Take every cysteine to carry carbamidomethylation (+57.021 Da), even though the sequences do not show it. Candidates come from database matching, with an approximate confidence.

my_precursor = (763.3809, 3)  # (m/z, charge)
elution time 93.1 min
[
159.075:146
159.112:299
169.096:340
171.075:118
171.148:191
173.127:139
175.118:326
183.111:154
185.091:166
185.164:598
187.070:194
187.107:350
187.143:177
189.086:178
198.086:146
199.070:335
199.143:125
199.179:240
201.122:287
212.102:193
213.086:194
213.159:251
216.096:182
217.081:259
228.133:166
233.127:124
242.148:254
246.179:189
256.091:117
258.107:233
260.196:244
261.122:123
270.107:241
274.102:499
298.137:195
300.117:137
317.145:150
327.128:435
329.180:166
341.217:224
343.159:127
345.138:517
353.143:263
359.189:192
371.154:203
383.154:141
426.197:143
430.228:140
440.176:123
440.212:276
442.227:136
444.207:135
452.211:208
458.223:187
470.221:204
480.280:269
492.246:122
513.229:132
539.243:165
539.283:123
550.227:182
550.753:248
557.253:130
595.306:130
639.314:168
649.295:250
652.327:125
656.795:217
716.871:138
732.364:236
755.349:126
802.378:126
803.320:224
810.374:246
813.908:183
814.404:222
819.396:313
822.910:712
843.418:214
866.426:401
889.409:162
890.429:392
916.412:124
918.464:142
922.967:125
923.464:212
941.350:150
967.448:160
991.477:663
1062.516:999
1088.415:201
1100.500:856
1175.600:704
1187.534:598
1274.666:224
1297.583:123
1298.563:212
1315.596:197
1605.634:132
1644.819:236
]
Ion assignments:
ion	m/z
a2+	159.112
b2-H2O+	169.096
b2+	187.107
internal GAL	242.148
internal SEG-H2O	256.091
internal EGA	258.107
y2+	260.196
internal PDG	270.107
internal SEG	274.102
b3-H2O+	298.137
internal SPD	300.117
internal GALS	329.180
internal SEGA	345.138
internal PDGT	371.154
b5-H2O+	426.197
b5+	444.207
internal PDGTV	470.221
y4+	480.280
b6-H2O+	539.283
y5+	595.306
y14++	716.871
y6+	732.364
y16-H2O++	813.908
y16-NH3++	814.404
y7+	819.396
y16++	822.910
y17++	866.426
y8+	890.429
y18++	922.967
y18++ isotope	923.464
y9+	991.477
y10+	1062.516
y11+	1175.600
y12+	1274.666
y16+	1644.819
ID: VSEGALSPDGTVLATASHDGYIK - probable
Chemical formula: C99H158N26O36
Precursor mass error: -5.4 ppm
Matched intensity: 44%
Backbone bonds with an ion: 15 of 22
Organism: Sparus aurata
Measured neutral mass: 2287.121 Da

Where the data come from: Sampled organism(s): Sparus aurata. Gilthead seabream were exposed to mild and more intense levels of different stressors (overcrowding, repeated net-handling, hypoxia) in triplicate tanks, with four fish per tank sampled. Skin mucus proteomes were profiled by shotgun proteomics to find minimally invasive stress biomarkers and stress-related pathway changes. Sample conditions: material: skin mucus; treatment: hypoxia. The peptides come from proteins digested with trypsin. Spectra from Q Exactive.